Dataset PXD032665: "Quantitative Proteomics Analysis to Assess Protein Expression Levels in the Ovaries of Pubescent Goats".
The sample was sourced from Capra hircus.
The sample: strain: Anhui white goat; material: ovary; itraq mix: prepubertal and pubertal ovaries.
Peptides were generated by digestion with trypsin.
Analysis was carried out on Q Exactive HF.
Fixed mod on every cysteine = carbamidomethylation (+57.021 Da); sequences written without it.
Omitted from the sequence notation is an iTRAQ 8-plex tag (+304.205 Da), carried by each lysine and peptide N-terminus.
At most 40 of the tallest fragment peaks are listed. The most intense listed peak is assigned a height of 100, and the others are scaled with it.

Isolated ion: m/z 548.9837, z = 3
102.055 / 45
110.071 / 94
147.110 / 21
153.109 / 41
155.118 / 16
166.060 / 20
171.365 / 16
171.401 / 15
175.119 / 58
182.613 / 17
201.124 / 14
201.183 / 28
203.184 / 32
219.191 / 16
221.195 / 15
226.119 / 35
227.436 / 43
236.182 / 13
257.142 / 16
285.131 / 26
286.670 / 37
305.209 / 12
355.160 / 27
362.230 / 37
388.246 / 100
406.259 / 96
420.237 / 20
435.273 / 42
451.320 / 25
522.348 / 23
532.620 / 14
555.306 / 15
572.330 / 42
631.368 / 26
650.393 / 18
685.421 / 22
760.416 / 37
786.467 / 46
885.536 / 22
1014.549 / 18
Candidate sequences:
- TPQEVTLHFLR (secure)
Intensity explained: 52%
Bonds covered: 8 of 10
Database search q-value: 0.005
Annotation:
102.055 / 45 [immonium E]
110.071 / 94 [immonium H]
147.110 / 21 [none]
153.109 / 41 [none]
155.118 / 16 [none]
166.060 / 20 [none]
171.365 / 16 [none]
171.401 / 15 [none]
175.119 / 58 [y1]
182.613 / 17 [none]
201.124 / 14 [int VT]
201.183 / 28 [none]
203.184 / 32 [none]
219.191 / 16 [none]
221.195 / 15 [none]
226.119 / 35 [int PQ]
227.436 / 43 [none]
236.182 / 13 [none]
257.142 / 16 [none]
285.131 / 26 [none]
286.670 / 37 [y4^2+]
305.209 / 12 [none]
355.160 / 27 [int PQE]
362.230 / 37 [none]
388.246 / 100 [none]
406.259 / 96 [b1]
420.237 / 20 [none]
435.273 / 42 [y3]
451.320 / 25 [none]
522.348 / 23 [none]
532.620 / 14 [none]
555.306 / 15 [y4-NH3]
572.330 / 42 [y4]
631.368 / 26 [b3]
650.393 / 18 [none]
685.421 / 22 [y5]
760.416 / 37 [b4]
786.467 / 46 [y6]
885.536 / 22 [y7]
1014.549 / 18 [none]